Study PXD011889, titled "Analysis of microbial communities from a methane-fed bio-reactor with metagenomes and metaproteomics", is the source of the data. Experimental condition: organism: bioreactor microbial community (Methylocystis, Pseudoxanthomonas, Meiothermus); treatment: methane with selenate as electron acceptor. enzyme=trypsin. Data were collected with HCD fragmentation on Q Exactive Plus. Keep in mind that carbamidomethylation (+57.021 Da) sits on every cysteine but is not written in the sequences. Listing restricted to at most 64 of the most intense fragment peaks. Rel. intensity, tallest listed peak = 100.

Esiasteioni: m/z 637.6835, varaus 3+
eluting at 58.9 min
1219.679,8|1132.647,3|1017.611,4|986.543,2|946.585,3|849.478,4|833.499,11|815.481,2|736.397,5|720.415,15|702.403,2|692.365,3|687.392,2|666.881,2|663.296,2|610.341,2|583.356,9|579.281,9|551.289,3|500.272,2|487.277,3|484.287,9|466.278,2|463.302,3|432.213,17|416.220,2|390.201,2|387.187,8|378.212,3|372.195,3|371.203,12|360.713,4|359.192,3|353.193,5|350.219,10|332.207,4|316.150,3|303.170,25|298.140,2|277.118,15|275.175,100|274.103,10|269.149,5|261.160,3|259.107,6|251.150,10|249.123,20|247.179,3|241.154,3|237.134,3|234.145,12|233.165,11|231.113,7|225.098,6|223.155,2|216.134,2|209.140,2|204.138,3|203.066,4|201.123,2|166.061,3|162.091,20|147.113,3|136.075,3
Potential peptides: {"[Delta:H(2)C(2)]-YLEFISDAIIHVLHSK": "fairly high"}
Mods: an acetaldehyde adduct on the N-terminus
Error: -0.8 ppm
Intensity explained: 88%
From protein: Myoglobin (MB, P68082)
Order taken from the database: Y1-L2
Fragment matches: 147.11 is y1; 234.15 is y2; 371.20 is y3; 484.29 is y4; 583.36 is y5; 720.42 is y6; 360.71 is y6^2; 833.50 is y7; 946.59 is y8; 1017.61 is y9; 1132.65 is y10; 1219.68 is y11; 610.34 is y11^2; 666.88 is y12^2; 303.17 is b2; 432.21 is b3; 579.28 is b4; 692.37 is b5; 216.13 is y2-H2O; 353.19 is y3-H2O; 466.28 is y4-H2O; 702.40 is y6-H2O; 815.48 is y7-H2O; 162.09 is a1; 275.18 is a2; 551.29 is a4; 201.12 is internal IS; 203.07 is internal SD; 209.14 is internal HV-CO; 223.16 is internal IH-CO; 225.10 is internal HS; 233.17 is internal FI-CO; 237.13 is internal HV; 249.12 is internal EF-CO; 251.15 is internal IH; 259.11 is internal EF-H2O; 261.16 is internal FI; 274.10 is internal SDA; 277.12 is internal EF; 298.14 is internal ISD-H2O; 316.15 is internal ISD; 350.22 is internal IHV; 387.19 is internal ISDA; 390.20 is internal LEF; 463.30 is internal IIHV; 487.28 is internal HVLH; 136.08 is imm Y